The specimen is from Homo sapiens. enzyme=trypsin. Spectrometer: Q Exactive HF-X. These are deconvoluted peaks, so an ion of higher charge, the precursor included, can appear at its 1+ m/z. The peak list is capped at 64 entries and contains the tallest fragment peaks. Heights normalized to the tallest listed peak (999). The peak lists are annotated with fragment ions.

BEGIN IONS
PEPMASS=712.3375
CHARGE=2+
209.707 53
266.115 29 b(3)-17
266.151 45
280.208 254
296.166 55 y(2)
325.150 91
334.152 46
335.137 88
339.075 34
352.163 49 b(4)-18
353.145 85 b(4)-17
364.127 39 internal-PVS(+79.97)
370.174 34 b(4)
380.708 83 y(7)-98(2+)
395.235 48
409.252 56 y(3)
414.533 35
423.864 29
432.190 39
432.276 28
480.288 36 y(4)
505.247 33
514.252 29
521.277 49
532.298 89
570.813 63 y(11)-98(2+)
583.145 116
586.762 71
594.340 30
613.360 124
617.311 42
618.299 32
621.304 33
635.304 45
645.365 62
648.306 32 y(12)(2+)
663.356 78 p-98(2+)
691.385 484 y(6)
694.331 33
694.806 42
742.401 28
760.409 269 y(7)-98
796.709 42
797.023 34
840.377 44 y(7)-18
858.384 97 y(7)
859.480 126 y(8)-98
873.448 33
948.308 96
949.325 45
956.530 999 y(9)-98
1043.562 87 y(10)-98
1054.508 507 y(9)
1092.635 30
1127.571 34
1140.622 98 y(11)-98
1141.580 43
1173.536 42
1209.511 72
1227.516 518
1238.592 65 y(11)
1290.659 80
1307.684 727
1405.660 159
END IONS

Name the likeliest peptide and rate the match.
QGPSPVS(+79.97)PNALDR(+6.02) - very high

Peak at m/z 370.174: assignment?
What appears at m/z 370.174 is b(4), namely the first 4 residues (QGPS), charge 1+.